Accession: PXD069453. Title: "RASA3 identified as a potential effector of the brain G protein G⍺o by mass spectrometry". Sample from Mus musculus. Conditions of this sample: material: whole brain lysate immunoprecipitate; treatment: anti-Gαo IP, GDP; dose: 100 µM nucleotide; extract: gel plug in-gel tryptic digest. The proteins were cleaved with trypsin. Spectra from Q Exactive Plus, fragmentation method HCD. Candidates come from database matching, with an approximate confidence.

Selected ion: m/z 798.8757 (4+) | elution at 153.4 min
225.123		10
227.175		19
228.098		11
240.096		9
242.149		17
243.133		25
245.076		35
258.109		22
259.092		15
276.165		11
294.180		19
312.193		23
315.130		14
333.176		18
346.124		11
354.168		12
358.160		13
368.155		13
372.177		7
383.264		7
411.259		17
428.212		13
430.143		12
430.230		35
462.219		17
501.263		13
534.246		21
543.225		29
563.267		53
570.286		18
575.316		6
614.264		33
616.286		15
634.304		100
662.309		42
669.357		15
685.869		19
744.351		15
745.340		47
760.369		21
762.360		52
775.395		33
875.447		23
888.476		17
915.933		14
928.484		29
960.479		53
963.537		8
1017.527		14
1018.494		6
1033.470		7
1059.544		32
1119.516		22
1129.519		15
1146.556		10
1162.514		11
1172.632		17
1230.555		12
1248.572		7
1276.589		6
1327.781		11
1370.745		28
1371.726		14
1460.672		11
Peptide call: ALEQQVEEM[+15.9949]R[+0.9840]TQLEELEDELQATEDAK
Match confidence: 0.15
Could also be: ALEQQVEEM[+15.9949]RTQ[+0.9840]LEELEDELQATEDAK (0.15)
The peaks do not settle the modification site.
Peaks accounted for, assuming the first:
225.123		10 = none
227.175		19 = none
228.098		11 = none
240.096		9 = none
242.149		17 = none
243.133		25 = none
245.076		35 = none
258.109		22 = none
259.092		15 = none
276.165		11 = none
294.180		19 = none
312.193		23 = none
315.130		14 = none
333.176		18 = y3
346.124		11 = int(TED)
354.168		12 = int(LEE-H2O)
358.160		13 = int(VEE)
368.155		13 = none
372.177		7 = int(LEE)
383.264		7 = none
411.259		17 = none
428.212		13 = none
430.143		12 = none
430.230		35 = none
462.219		17 = y4
501.263		13 = none
534.246		21 = none
543.225		29 = none
563.267		53 = y5
570.286		18 = b5
575.316		6 = none
614.264		33 = none
616.286		15 = b10++
634.304		100 = y6
662.309		42 = none
669.357		15 = b6
685.869		19 = none
744.351		15 = y7-H2O
745.340		47 = y7-NH3
760.369		21 = none
762.360		52 = y7
775.395		33 = none
875.447		23 = y8
888.476		17 = none
915.933		14 = none
928.484		29 = none
960.479		53 = none
963.537		8 = none
1017.527		14 = none
1018.494		6 = none
1033.470		7 = none
1059.544		32 = none
1119.516		22 = y10
1129.519		15 = none
1146.556		10 = none
1162.514		11 = none
1172.632		17 = none
1230.555		12 = y11-H2O
1248.572		7 = y11
1276.589		6 = none
1327.781		11 = none
1370.745		28 = none
1371.726		14 = none
1460.672		11 = b12